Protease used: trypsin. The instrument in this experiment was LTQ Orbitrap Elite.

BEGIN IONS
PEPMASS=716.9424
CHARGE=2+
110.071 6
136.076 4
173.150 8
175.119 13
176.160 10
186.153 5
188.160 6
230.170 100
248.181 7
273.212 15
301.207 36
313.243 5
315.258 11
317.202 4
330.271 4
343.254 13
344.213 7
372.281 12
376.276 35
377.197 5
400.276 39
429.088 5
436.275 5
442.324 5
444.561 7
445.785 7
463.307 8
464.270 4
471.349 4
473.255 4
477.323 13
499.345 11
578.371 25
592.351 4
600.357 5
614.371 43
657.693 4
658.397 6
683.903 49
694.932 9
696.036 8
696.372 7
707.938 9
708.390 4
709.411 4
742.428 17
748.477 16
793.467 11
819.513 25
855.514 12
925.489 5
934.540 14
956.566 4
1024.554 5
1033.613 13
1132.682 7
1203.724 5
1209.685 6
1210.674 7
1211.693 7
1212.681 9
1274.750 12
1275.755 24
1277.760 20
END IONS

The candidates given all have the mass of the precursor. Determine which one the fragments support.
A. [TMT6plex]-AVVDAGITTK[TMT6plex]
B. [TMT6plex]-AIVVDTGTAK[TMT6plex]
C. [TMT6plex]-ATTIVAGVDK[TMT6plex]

A.

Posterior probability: 0.99
Identified fragments:
376.276 y1
477.323 y2
578.371 y3
748.477 y5
819.513 y6
934.540 y7
1033.613 y8
1132.682 y9
301.207 b1
400.276 b2
499.345 b3
614.371 b4
742.428 b6
855.514 b7
956.566 b8
273.212 a1
372.281 a2
471.349 a3
707.938 precursor-18^2+
230.170 tag ion